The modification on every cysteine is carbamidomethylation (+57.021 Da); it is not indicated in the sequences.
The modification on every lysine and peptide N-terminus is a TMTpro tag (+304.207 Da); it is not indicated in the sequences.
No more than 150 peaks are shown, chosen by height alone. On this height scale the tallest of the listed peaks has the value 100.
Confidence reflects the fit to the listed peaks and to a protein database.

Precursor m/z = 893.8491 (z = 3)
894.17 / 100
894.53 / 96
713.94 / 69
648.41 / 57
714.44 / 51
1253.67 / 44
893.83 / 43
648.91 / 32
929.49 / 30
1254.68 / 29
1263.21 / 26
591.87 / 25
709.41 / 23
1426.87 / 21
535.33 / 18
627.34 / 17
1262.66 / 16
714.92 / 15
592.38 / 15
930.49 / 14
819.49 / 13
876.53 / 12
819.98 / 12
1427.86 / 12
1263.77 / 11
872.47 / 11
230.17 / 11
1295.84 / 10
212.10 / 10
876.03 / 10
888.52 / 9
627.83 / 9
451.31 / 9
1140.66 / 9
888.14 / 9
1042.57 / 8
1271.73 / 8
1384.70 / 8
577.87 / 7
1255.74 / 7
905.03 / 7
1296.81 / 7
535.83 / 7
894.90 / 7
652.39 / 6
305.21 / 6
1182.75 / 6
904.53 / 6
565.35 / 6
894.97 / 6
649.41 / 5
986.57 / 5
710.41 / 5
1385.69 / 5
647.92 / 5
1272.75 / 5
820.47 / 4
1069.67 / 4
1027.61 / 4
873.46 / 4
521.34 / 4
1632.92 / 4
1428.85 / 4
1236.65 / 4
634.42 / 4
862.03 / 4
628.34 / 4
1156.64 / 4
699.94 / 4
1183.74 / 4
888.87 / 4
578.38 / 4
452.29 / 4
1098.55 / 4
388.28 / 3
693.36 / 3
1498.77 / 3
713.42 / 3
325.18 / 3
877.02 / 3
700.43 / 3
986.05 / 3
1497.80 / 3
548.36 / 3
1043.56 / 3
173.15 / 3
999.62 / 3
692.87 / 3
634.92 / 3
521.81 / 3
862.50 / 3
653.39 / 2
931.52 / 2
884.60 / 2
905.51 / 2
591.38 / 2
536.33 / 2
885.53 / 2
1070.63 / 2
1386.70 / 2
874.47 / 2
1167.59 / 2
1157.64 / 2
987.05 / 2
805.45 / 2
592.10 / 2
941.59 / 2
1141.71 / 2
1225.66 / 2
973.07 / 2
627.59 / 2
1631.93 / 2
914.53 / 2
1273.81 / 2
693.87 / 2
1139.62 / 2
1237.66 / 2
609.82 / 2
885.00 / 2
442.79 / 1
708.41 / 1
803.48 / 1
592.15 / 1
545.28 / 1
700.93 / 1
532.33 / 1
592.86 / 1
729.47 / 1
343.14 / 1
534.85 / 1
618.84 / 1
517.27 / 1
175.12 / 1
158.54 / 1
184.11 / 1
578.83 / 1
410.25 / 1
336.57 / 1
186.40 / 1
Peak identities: 713.94 -> b7++ | 648.41 -> b6++ | 714.44 -> b7++ 13C | 1253.67 -> y9+ | 648.91 -> b6++ 13C | 929.49 -> y6+ | 1254.68 -> y9+ 13C | 591.87 -> b5++ | 709.41 -> y4+ | 1426.87 -> b7+ | 535.33 -> b4++ | 627.34 -> y9++ | 592.38 -> b5++ 13C | 930.49 -> y6+ 13C | 819.49 -> b9++ | 876.53 -> b10++ 13C | 1427.86 -> b7+ 13C | 872.47 -> y5+ | 1295.84 -> b6+ | 212.10 -> internal PN | 876.03 -> b10++ | 627.83 -> y9++ 13C | 451.31 -> y1+ | 1042.57 -> y7+ | 1384.70 -> y10+ | 905.03 -> b11++ 13C | 535.83 -> b4++ 13C | 652.39 -> y3+ | 305.21 -> tag ion | 1182.75 -> b5+ | 904.53 -> b11++ | 565.35 -> y2+ | 649.41 -> b6++ 13C2 | 710.41 -> y4+ 13C | 1069.67 -> b4+ | 1236.65 -> y9-NH3+ | 628.34 -> y9++ 13C2 | 1156.64 -> y8+ | 1183.74 -> b5+ 13C | 452.29 -> b1+ | 986.05 -> b12++ | 1497.80 -> y11+ | 692.87 -> y10++ | 884.60 -> b2+ | 941.59 -> b3+ | 1139.62 -> y8-NH3+ | 1237.66 -> y9-NH3+ 13C | 442.79 -> b2++ | 343.14 -> internal MPN | 618.84 -> y9-NH3++ | 184.11 -> internal PN-CO
What it could be:
1) FKGQILMPNIGYGSNK, probability 0.99
Formula: C104[13C]21H202N24[15N]6O31S; Share of listed intensity explained: 53%; Bonds covered: 15 of 15; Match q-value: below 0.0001; Measured neutral mass: 2678.525 Da; Stretches of unproven order: none

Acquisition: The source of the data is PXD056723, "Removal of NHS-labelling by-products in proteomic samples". The study's record names Homo sapiens and Bos taurus. Experimental condition: strain: Expi293; material: cell line tryptic peptides; treatment: Tris quench. Proteolysis was carried out with trypsin. MS instrument: Orbitrap Ascend | fragmentation: HCD.